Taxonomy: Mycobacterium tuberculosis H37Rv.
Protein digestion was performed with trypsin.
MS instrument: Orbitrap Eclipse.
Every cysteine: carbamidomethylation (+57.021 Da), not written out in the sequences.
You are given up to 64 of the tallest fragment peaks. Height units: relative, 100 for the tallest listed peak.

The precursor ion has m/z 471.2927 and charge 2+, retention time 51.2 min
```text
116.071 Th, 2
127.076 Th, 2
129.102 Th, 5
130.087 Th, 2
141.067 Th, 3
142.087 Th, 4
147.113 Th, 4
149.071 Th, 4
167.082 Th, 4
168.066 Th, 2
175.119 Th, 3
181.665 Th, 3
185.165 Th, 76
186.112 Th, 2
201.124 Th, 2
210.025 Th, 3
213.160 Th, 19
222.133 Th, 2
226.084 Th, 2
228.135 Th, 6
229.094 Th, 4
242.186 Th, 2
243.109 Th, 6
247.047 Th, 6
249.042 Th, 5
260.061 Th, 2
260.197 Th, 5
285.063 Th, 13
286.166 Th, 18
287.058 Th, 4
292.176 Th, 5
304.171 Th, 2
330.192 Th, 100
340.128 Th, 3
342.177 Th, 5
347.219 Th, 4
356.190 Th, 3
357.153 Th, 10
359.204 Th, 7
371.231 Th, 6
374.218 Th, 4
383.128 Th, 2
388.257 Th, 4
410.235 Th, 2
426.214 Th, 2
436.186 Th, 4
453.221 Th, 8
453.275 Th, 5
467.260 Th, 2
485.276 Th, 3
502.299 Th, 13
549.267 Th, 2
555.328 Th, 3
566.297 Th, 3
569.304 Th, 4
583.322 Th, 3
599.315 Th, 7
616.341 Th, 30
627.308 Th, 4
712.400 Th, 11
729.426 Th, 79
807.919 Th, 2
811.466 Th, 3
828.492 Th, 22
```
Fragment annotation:
| m/z | ion |
|---|---|
| 147.113 | y1 |
| 260.197 | y2 |
| 388.257 | y3 |
| 502.299 | y4 |
| 616.341 | y5 |
| 729.426 | y6 |
| 828.492 | y7 |
| 213.160 | b2 |
| 129.102 | y1-H2O |
| 130.087 | y1-NH3 |
| 242.186 | y2-H2O |
| 371.231 | y3-NH3 |
| 485.276 | y4-NH3 |
| 599.315 | y5-NH3 |
| 712.400 | y6-NH3 |
| 811.466 | y7-NH3 |
| 185.165 | a2 |
| 228.135 | IN internal |
| 229.094 | NN internal |
| 243.109 | NQ internal |
| 342.177 | INN internal |
| 356.190 | NQL internal |
| 357.153 | NNQ internal |
Match: IVINNQLK - 0.99
PTMs: none
Monoisotopic mass: 940.5706 Da
Residues the ladder does not order: none